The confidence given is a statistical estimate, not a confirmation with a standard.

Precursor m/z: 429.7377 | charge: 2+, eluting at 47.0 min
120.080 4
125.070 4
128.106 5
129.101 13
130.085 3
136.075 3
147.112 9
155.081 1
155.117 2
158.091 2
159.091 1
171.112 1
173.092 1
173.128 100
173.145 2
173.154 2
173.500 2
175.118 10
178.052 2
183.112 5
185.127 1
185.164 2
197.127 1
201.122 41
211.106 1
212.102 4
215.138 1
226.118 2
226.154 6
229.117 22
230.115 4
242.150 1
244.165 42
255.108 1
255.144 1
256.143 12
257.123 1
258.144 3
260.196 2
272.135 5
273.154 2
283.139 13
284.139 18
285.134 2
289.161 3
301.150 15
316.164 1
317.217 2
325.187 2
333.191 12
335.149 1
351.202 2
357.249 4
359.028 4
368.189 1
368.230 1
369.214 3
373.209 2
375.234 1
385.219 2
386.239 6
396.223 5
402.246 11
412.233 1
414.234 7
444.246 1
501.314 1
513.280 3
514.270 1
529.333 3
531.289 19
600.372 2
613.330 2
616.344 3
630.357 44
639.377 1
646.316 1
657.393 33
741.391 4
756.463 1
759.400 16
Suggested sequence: VEVEINR (99%)
Formula: C36H63N11O13
Theoretical neutral mass: 857.4607 Da
Precursor mass error: +0.2 ppm
Explained intensity: 32%
Protein match: SEC23-interacting protein (Sec23ip, Q6NZC7)
Species: Mus musculus
Assigned peaks:
- y5, 630.357
- a2, 201.122
- b2, 229.117
- y4, 531.289
- y6, 759.400
- y3, 402.246
- y1, 175.118
- y2-NH3, 272.135
- y6-H2O, 741.391
- y2, 289.161
- y4-H2O, 513.280
- y3-NH3, 385.219
- y5-NH3, 613.330
- y1-NH3, 158.091
- b2-H2O, 211.106
Probably mixed in: TVGATALPK [z=2] - y1 147.112, y2 244.165, b3 258.144, y3 357.249, y5 529.333, y6 600.372, y7 657.393, y8 756.463

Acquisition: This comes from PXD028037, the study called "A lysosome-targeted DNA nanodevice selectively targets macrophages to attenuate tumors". This one is from Mus musculus. Cells lysed in 4% sodium deoxycholate, reduced with DTT, alkylated with iodoacetamide, trypsin digested overnight, SDC removed by TFA precipitation, desalted on Oasis HLB µElution plate; LC-MS/MS on Orbitrap Fusion Lumos. Proteins were subjected to digestion with trypsin. Which instrument and fragmentation? Orbitrap Fusion Lumos and HCD.